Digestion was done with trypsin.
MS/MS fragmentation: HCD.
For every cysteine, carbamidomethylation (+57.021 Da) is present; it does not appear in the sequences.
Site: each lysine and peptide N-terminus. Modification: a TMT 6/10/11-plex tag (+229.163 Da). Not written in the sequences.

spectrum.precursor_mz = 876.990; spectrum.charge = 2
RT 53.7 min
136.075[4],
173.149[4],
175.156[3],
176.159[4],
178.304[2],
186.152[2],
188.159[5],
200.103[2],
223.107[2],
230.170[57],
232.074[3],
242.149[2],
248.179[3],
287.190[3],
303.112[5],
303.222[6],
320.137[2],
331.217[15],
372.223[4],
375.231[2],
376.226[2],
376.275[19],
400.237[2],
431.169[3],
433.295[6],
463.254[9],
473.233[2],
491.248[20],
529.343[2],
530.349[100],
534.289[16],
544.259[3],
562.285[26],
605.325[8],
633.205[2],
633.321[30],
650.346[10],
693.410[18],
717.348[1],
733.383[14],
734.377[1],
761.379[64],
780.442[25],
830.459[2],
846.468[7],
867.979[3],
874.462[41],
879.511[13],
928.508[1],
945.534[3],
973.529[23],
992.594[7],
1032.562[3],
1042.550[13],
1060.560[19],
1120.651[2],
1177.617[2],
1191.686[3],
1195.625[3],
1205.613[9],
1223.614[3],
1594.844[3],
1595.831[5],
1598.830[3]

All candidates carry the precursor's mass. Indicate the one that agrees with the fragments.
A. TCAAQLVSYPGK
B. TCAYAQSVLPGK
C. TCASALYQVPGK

Pick A, TCAAQLVSYPGK.

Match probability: 99%
Annotated peaks: 376.275 -> y1 +K, 433.295 -> y2 +G, 530.349 -> y3 +P, 693.410 -> y4 +Y, 780.442 -> y5 +S, 879.511 -> y6 +V, 992.594 -> y7 +L, 1120.651 -> y8 +Q, 1191.686 -> y9 +A, 331.217 -> b1 +T, 491.248 -> b2 +C, 562.285 -> b3 +A, 633.321 -> b4 +A, 761.379 -> b5 +Q, 874.462 -> b6 +L, 973.529 -> b7 +V, 1060.560 -> b8 +S, 1223.614 -> b9 +Y, 473.233 -> b2-H2O, 1042.550 -> b8-H2O, 1205.613 -> b9-H2O, 303.222 -> a1, 463.254 -> a2, 534.289 -> a3, 605.325 -> a4, 733.383 -> a5, 846.468 -> a6, 945.534 -> a7, 1032.562 -> a8, 1195.625 -> a9, 867.979 -> precursor-H2O(2+), 200.103 -> AQ internal, 232.074 -> CA internal, 242.149 -> QL internal, 303.112 -> CAA internal, 431.169 -> CAAQ internal, 136.075 -> imm. Y, 230.170 -> tag ion